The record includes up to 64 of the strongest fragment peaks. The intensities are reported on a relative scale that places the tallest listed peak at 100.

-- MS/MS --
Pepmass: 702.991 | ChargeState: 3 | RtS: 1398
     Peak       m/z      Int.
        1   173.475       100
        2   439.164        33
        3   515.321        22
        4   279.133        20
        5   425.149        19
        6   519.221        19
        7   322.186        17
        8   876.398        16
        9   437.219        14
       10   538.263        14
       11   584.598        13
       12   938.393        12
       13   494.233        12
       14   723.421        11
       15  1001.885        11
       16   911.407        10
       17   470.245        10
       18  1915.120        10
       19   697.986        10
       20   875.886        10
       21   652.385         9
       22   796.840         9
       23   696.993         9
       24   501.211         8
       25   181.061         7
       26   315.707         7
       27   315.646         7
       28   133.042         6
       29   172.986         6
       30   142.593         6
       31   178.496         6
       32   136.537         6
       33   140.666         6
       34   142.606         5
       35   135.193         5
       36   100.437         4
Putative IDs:
1. N(deam)AVAHADEEETSEAHPLASK	85%
Modifications: deamidation on N1
Molecular formula: C87H135N25O36
Theoretical neutral mass: 2105.9502 Da
Cleavages seen: 8 of 19
From protein: Ataxin-2 (ath1, B6K0C3)
Location: 427-446
Measured neutral mass: 2105.951 Da
Ion assignments: 515.321 -> y5; 938.393 -> b9; 494.233 -> b5; 723.421 -> y7; 911.407 -> y17++; 470.245 -> y9++; 875.886 -> y16++; 652.385 -> y6; 796.840 -> b15++; 696.993 -> parent-H2O+++

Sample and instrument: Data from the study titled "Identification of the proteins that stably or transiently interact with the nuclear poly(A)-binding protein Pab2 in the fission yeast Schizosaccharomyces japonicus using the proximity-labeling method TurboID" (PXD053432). The sample was taken from Schizosaccharomyces japonicus. Conditions of this sample: material: vegetative cells; genotype: Pab2-TurboID fusion; treatment: bait: Pab2-TurboID proximity labeling; extract: streptavidin enrichment of biotinylated proteins. The protease used was trypsin. Instrument: Orbitrap Fusion; fragmentation: HCD.